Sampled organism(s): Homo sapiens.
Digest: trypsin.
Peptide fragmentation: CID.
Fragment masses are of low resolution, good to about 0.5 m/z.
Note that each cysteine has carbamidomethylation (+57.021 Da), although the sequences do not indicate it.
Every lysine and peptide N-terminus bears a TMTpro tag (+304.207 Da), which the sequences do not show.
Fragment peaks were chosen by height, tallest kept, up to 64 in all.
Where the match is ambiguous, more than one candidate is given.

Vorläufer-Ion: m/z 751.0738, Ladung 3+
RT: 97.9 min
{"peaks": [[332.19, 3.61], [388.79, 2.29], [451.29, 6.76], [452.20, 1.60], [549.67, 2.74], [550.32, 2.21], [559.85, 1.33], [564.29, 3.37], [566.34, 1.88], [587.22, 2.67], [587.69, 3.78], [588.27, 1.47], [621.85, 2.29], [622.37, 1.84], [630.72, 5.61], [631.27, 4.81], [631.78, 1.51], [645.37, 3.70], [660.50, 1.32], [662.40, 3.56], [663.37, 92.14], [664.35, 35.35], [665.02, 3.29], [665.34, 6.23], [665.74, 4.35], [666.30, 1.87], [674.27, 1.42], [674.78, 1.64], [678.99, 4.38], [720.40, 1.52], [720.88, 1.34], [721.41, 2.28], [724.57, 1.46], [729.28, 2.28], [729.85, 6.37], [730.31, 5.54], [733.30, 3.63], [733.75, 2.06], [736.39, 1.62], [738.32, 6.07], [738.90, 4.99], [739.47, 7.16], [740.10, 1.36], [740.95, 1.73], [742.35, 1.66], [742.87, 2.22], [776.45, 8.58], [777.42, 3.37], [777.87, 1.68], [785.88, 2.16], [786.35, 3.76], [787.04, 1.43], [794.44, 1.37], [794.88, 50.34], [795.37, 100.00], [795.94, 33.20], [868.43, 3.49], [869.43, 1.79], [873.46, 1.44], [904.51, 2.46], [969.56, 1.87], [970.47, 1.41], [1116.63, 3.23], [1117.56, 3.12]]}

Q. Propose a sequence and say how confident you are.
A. ISSFETFGSSQLPDK
Match confidence: firm

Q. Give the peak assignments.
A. 332.19 -> y3^2+, 388.79 -> y4^2+, 451.29 -> y1, 452.20 -> y1 isotope, 564.29 -> a3, 645.37 -> y3-H2O, 663.37 -> y3, 664.35 -> y3 isotope, 721.41 -> b4-H2O, 738.32 -> b11^2+, 739.47 -> b4, 776.45 -> y4, 777.42 -> y4 isotope, 785.88 -> b12-H2O^2+, 795.37 -> b12^2+, 868.43 -> b5, 869.43 -> b5 isotope, 904.51 -> y5, 1116.63 -> b7